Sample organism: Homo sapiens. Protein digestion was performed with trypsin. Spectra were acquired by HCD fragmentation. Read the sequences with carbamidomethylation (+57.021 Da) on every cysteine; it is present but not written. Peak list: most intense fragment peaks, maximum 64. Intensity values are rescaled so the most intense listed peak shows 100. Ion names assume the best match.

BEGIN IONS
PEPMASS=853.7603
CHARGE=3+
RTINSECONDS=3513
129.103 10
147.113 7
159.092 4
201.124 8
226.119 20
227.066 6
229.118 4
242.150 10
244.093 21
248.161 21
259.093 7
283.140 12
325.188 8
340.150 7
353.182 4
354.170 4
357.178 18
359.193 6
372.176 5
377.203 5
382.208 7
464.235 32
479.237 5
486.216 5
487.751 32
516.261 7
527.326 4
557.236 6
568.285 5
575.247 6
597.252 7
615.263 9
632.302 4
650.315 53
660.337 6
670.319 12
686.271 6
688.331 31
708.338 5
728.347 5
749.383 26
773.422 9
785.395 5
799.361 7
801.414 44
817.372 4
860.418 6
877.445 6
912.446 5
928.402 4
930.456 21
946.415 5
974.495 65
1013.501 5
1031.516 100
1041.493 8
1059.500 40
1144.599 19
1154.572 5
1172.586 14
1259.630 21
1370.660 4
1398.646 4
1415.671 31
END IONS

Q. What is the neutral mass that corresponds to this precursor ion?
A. It comes to 2558.259 Da, via (m/z − 1.00728) × 3.

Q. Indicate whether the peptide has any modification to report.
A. Yes. Modification entry: cyclisation to pyroglutamate on the N-terminus.

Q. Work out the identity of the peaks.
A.
147.11,y1 +K
248.16,y2 +T
377.20,y3 +E
464.24,y4 +S
650.32,y5 +W
749.38,y6 +V
877.45,y7 +Q
974.50,y8 +P
487.75,y8++
1031.52,y9 +G
516.26,y9++
1144.60,y10 +L
1259.63,y11 +D
575.25,b5
688.33,b6 +I
801.41,b7 +I
930.46,b8 +E
1059.50,b9 +E
1172.59,b10 +L
1415.67,b12 +QD
708.34,b12++
129.10,y1-H2O
359.19,y3-H2O
632.30,y5-H2O
860.42,y7-NH3
479.24,y8-NH3++
1013.50,y9-H2O
1370.66,y12-NH3
557.24,b5-H2O
670.32,b6-H2O
912.45,b8-H2O
1041.49,b9-H2O
1154.57,b10-H2O
1398.65,b12-NH3
660.34,a6
773.42,a7
201.12,int DL-CO
226.12,int PQ
229.12,int DL
242.15,int LQ
244.09,int QD
259.09,int EE
283.14,int GPQ
325.19,int PQV
357.18,int LQD
372.18,int IEE
382.21,int GPQV
486.22,int ELQD
159.09,imm. W

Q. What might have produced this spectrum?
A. [-17.0265]-QYGDKIIEELQDLGPQVWSETK (99%)

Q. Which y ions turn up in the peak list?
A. y1, y2, y3, y4, y5, y6, y7, y8, y9, y10 and y11.

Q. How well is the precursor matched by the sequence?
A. The error is +2.0 ppm relative to the theoretical m/z of 853.7586.